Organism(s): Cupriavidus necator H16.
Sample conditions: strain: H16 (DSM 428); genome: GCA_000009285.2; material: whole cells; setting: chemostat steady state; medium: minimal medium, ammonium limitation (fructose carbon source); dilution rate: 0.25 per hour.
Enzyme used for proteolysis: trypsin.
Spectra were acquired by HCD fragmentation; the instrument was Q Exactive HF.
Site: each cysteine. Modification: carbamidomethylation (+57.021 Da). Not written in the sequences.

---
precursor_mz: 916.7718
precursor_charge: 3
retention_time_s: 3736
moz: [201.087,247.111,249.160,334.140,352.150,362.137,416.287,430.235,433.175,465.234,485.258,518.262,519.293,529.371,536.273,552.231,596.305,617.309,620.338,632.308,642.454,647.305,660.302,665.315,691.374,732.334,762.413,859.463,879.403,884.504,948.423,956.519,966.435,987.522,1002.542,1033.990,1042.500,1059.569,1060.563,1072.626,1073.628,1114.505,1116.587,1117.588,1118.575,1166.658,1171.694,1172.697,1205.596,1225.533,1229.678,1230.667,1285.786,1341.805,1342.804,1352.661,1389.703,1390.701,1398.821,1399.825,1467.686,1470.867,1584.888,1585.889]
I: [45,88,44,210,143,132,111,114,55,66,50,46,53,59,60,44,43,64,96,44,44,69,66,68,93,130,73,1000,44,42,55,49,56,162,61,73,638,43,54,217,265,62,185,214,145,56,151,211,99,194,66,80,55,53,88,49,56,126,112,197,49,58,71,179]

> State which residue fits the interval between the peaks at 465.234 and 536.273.
The interval measures 71.039 and matches alanine (A), residue mass 71.037.

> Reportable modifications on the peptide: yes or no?
None.

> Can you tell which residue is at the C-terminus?
It is arginine (R).

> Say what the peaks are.
int. AE 201.087, b3-H2O 334.140, b3 352.150, y9^2 430.235, b4 465.234, y10-H2O^2 485.258, b5-H2O 518.262, y5 519.293, b5 536.273, int. PPFFQ 617.309, y6 620.338, b6-H2O 647.305, b6 665.315, y7 691.374, int. PPFFQD 732.334, y8 762.413, y9 859.463, y10 987.522, y19-NH3^2 1033.990, y19^2 1042.500, y12 1205.596, y13 1352.661, y14 1467.686

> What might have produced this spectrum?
{"STYIAEPPFFQDFSMQPAATSASVR": 0.99}

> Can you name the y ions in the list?
y5, y6, y7, y8, y9, y10, y12, y13, y14 and y19.

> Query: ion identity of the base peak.
m/z 859.463 = y9; the last 9 residues (PAATSASVR), charge 1+.

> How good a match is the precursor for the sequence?
Calculated m/z 916.7706 implies an error of +1.3 ppm.

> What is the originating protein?
Aconitate hydratase (acnA, Q0K8F1), residues 638 to 662.